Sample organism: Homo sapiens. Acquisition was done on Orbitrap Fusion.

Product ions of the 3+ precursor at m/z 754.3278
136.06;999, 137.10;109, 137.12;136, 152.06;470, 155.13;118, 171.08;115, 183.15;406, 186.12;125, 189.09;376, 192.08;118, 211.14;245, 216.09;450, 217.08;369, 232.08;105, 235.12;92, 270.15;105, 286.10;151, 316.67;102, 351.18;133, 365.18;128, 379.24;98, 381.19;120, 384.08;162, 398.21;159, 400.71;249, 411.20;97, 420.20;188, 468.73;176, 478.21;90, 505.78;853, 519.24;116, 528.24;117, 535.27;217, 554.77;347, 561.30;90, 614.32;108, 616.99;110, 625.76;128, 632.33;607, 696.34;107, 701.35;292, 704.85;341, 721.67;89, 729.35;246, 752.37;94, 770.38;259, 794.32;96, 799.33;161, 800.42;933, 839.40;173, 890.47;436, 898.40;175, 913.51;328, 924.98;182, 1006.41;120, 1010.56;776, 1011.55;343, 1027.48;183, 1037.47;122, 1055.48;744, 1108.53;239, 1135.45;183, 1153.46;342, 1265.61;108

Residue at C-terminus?
Lysine, written K.

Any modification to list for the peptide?
Yes, specifically phosphorylation on S3, a heavy SILAC label on R6, phosphorylation on S13 and a heavy SILAC label on K18.

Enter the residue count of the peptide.
Peptide length = 18 residues.

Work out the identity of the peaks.
y1-H2O = 137.12; y1 = 155.13; internal-PL-CO = 183.15; a2 = 189.09; internal-PL = 211.14; b2 = 217.08; internal-PH = 235.12; y2 = 270.15; b3-H3PO4 = 286.10; y5++ = 316.67; y6-H3PO4++ = 351.18; y3-NH3 = 381.19; b3 = 384.08; y3 = 398.21; y7-H3PO4++ = 400.71; internal-PHQD = 478.21; y9-H3PO4++ = 505.78; b9-H3PO4++ = 528.24; y4 = 535.27; y9++ = 554.77; y5-H2O = 614.32; b10++ = 625.76; y5 = 632.33; b6-H3PO4 = 696.34; y6-H3PO4 = 701.35; parent-H3PO4+++ = 721.67; internal-PFR[+10.0083]ETE = 770.38; b6 = 794.32; y6 = 799.33; y7-H3PO4 = 800.42; y15-H3PO4++ = 890.47; y7 = 898.40; y8-H3PO4 = 913.51; y9-H3PO4 = 1010.56; y9-H3PO4 M+1 = 1011.55; b9-H3PO4 = 1055.48; y9 = 1108.53; b9-H2O = 1135.45; b9 = 1153.46; b11-H3PO4 = 1265.61

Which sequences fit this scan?
SES[+79.9663]PFR[+10.0083]ETEPLVS[+79.9663]PHQDK[+8.0142] (confidence 95%)

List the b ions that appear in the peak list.
b2, b3, b6, b9 and b10.

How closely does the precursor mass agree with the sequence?
Since the calculated m/z is 754.3263, the error works out to +2.1 ppm.